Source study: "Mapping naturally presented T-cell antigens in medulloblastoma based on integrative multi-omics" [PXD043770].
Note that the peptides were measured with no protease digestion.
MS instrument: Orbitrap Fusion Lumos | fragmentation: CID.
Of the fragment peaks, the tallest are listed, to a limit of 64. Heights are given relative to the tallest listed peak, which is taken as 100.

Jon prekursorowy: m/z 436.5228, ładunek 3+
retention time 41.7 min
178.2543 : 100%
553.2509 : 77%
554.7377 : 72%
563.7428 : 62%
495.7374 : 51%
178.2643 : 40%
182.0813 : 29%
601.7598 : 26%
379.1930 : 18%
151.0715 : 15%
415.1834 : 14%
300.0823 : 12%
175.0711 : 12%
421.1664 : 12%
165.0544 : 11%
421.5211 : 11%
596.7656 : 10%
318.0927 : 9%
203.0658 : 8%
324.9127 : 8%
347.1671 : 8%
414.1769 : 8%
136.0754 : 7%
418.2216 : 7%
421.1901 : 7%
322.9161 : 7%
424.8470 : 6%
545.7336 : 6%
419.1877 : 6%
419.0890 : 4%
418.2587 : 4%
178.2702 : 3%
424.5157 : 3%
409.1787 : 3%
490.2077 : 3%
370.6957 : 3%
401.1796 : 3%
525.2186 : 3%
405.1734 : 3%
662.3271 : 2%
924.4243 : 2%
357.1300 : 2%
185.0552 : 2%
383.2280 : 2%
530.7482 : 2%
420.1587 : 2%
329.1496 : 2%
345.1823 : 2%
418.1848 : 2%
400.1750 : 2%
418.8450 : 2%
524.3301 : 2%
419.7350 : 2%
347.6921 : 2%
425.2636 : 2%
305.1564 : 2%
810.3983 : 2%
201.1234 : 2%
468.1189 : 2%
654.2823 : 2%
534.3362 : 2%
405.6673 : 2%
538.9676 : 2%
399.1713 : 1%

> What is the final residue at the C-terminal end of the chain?
That is tyrosine (Y).

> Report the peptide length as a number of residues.
10 residues long.

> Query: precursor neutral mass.
1306.547 Da, the result of (m/z minus 1.00728) times 3.

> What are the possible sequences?
- DSDFRKDDFY	99%

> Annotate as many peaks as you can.
y8(2+) = 553.2509 | b9-H2O(2+) = 554.7377 | b9(2+) = 563.7428 | y7(2+) = 495.7374 | y1 = 182.0813 | b3-H2O = 300.0823 | a2 = 175.0711 | y9(2+) = 596.7656 | b3 = 318.0927 | b2 = 203.0658 | imm(Y) = 136.0754 | b8(2+) = 490.2077 | b2-H2O = 185.0552 | y2 = 329.1496 | p(2+) = 654.2823

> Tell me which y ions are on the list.
y1, y2, y7, y8 and y9.

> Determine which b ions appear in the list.
b2, b3, b8 and b9.